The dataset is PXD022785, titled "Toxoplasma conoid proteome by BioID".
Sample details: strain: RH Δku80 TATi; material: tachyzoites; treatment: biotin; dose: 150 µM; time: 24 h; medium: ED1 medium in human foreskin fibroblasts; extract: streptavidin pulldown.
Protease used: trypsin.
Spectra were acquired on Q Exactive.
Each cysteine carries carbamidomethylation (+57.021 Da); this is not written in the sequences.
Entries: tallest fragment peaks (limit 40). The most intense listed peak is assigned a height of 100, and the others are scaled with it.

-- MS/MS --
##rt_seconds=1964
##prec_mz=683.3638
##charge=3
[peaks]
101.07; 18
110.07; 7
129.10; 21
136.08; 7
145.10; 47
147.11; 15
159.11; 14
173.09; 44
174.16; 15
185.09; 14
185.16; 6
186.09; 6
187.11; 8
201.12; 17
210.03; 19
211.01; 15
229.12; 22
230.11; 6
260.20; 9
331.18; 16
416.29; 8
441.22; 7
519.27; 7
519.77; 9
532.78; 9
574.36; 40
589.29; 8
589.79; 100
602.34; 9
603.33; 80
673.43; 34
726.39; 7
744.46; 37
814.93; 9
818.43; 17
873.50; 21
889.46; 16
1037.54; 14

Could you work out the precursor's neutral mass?
Multiplying (m/z − 1.00728) by 3 gives a neutral mass of 2047.070 Da.

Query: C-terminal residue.
It is lysine (K).

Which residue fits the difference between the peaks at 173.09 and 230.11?
gap=57.02; residue=glycine (G); residue mass=57.02

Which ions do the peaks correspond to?
* 101.07 = imm(Q)
* 110.07 = imm(H)
* 129.10 = y1-H2O
* 136.08 = imm(Y)
* 145.10 = a2
* 147.11 = y1
* 173.09 = b2
* 230.11 = b3
* 260.20 = y2
* 416.29 = y4
* 441.22 = GFVH internal
* 574.36 = y6
* 673.43 = y7
* 726.39 = b7
* 744.46 = y8
* 873.50 = y9
* 889.46 = b8

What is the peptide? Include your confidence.
TAGFVHLYTGQEAVSAGVIK (secure, 99%)